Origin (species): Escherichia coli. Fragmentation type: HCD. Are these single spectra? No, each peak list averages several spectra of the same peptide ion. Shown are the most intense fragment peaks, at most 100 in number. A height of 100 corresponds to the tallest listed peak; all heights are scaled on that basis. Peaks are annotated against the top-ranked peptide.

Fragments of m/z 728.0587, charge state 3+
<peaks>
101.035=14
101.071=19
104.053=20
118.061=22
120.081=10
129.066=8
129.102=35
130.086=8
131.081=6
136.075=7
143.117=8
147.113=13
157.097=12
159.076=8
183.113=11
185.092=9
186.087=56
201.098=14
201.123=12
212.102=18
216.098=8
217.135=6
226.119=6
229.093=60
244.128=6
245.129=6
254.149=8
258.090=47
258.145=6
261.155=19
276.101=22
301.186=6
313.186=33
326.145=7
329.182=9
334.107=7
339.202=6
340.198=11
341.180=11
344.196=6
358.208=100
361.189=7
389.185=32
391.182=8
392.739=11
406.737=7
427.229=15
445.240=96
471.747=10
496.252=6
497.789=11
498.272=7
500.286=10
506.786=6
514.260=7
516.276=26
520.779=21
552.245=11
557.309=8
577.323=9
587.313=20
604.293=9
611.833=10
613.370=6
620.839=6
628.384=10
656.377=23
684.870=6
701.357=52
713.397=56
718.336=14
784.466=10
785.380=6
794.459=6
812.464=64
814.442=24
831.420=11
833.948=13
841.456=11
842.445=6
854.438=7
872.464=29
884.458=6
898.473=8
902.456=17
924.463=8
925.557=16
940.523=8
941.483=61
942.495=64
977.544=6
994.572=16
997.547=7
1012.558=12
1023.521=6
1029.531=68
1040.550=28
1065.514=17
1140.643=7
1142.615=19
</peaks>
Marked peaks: y1 147.113 | y2 261.155 | y2²⁺ 131.081 | y3 358.208 | y4 445.240 | y5 516.276 | y6 587.313 | y7 701.357 | y8 814.442 | y10 942.495 | y11 1029.531 | y12 1142.615 | y20²⁺ 977.544 | b1 101.035 | b2 229.093 | b3 326.145 | b8 884.458 | b9 941.483 | b10 1040.550 | b10²⁺ 520.779 | b11²⁺ 577.323 | b12²⁺ 620.839 | b14²⁺ 684.870 | b17²⁺ 833.948 | y1-H2O 129.102 | y1-NH3 130.086 | y2-NH3 244.128 | y3-H2O 340.198 | y3-NH3 341.180 | y4-H2O 427.229 | y9-NH3 854.438 | b9-NH3 924.463 | b10-NH3 1023.521 | b12-H2O²⁺ 611.833 | a2 201.098 | a10 1012.558 | AG internal 129.066 | VG internal 157.097 | SA internal 159.076 | LS-H2O internal 183.113 | PS internal 185.092 | NA internal 186.087 | LS internal 201.123 | PN internal 212.102 | SAG internal 216.098 | PF-CO internal 217.135 | QP internal 226.119 | PF internal 245.129 | PSK internal 313.186 | LSAG internal 329.182 | PFV internal 344.196 | PFVGV internal 500.286 | PSKPF internal 557.309 | PFVGVL internal 613.370 | PSKPFV internal 656.377 | imm Q 101.071 | imm F 120.081
Peptide call: [Carbamyl]-GQPSKPFVGVLSAGINAASPNK
How sure: confident, 99%
Chemical formula: C96H156N28O30
Calculated mass: 2181.1542 Da
Matched intensity: 66%
Bond coverage: 16 of 21
Protein match: Maltose/maltodextrin-binding periplasmic protein (malE, P0AEX9)
Residues: 278-299